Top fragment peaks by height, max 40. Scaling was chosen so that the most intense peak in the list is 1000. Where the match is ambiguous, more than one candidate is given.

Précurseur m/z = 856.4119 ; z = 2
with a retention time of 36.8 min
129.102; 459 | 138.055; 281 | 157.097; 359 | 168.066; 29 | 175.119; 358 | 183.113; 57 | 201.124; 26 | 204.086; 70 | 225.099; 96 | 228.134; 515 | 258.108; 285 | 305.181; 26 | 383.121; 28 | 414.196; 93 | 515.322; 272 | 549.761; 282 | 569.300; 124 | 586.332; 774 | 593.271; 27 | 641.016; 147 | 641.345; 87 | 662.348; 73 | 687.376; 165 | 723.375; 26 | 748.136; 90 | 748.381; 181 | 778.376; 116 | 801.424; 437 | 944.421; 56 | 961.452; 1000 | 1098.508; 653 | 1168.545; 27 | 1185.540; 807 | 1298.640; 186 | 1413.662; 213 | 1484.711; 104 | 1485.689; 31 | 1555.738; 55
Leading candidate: GVAADLSHC(+57.02)NTPSQVR 0.99
Formula: C69H114N24O25S; Monoisotopic mass: 1710.8108 Da; Cleavages seen: 11 of 15
Labelled peaks:
129.102  a2
157.097  b2
175.119  y1
183.113  internal-LS-H2O
201.124  internal-LS
225.099  internal-SH
228.134  b3
258.108  internal-AAD
414.196  b5
549.761  y9(2+)
569.300  y5-NH3
586.332  y5
593.271  y10(2+)
687.376  y6
778.376  y14(2+)
801.424  y7
944.421  y8-NH3
961.452  y8
1098.508  y9
1185.540  y10
1298.640  y11
1413.662  y12
1484.711  y13
1555.738  y14

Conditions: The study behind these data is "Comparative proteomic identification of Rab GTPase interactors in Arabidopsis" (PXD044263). Source organism: Arabidopsis thaliana. The study sought candidate interactors of post-Golgi Rab GTPases in Arabidopsis roots. GFP-tagged RAB-A5c, RAB-A2a and RAB-G3f were pulled down with anti-GFP beads from crosslinked microsomes, with untagged wild-type Col-0 plants as control, about three replicates per line. Interactor lists were ranked by comparing the proteomes. Experimental condition: strain: Col-0; material: roots; treatment: naphthyl acetic acid; dose: 5 µM; time: 3 days after treatment (17 days growth); medium: 0.3x Murashige and Skoog, 1% sucrose, liquid; extract: anti-GFP co-immunoprecipitation of crosslinked microsomes. Peptides were produced with trypsin as the protease. Instrument: Q Exactive.